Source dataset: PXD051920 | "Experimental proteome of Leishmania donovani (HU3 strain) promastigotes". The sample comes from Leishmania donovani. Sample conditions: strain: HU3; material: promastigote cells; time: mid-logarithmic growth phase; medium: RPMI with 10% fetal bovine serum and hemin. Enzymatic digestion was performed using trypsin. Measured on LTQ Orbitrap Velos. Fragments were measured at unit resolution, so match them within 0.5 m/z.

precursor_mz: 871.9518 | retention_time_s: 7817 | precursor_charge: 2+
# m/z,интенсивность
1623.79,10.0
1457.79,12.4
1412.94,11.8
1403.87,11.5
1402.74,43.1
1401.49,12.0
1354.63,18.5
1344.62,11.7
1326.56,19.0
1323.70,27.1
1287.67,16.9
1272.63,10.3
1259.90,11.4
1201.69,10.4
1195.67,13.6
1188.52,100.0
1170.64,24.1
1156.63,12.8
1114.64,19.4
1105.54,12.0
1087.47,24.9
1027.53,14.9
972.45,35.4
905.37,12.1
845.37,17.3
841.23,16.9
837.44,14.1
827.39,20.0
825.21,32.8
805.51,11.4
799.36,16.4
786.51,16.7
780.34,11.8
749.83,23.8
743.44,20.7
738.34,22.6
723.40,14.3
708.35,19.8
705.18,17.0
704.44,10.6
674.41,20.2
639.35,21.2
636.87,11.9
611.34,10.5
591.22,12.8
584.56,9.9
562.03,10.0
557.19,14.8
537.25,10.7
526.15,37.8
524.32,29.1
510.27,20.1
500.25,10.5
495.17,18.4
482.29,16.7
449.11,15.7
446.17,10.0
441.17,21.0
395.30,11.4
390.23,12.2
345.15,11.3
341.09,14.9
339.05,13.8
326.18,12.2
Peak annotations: y10 1188.52, y12 1402.74, y4 526.15, y8 972.45, y9 1087.47, y5 639.35, a13 1326.56, b13 1354.63, y11 1287.67, b4 341.09, y12 13C 1403.87, b6-H2O 537.25
Likeliest peptide: IAGVDVTDMSDLHTIR, 0.99
Mods: none | Chemical formula: C73H123N21O26S | Monoisotopic mass: 1741.8669 Da | Explained intensity: 31% | Bonds covered: 8 of 15 | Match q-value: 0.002 | Measured neutral mass: 1741.889 Da